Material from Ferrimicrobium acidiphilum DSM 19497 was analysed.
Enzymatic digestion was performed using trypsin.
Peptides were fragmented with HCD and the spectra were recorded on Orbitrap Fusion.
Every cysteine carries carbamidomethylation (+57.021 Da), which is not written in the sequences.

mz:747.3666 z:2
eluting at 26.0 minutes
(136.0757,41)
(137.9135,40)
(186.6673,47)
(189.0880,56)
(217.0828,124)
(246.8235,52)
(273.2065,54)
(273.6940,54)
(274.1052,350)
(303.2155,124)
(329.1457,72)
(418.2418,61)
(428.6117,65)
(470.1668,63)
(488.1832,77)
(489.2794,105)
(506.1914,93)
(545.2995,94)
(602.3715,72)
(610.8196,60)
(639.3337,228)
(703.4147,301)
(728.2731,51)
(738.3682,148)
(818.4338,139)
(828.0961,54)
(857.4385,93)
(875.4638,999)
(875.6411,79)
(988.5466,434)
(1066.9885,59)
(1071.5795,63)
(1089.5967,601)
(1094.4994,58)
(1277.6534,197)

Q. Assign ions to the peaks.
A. 303.2155 = y2 +RK, 418.2418 = y3 +D, 489.2794 = y4 +A, 602.3715 = y5 +I, 703.4147 = y6 +T, 818.4338 = y7 +D, 875.4638 = y8 +G, 988.5466 = y9 +L, 1089.5967 = y10 +T, 545.2995 = y10^2, 610.8196 = y11^2 +M, 1277.6534 = y12 +G, 639.3337 = y12^2, 217.0828 = b2 +SE, 274.1052 = b3 +G, 506.1914 = b5 +MT, 857.4385 = y8-18, 1071.5795 = y10-18, 488.1832 = b5-18, 189.0880 = a2, 738.3682 = parent-18^2

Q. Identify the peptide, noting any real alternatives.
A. SEGMTLGDTIADRK [secure]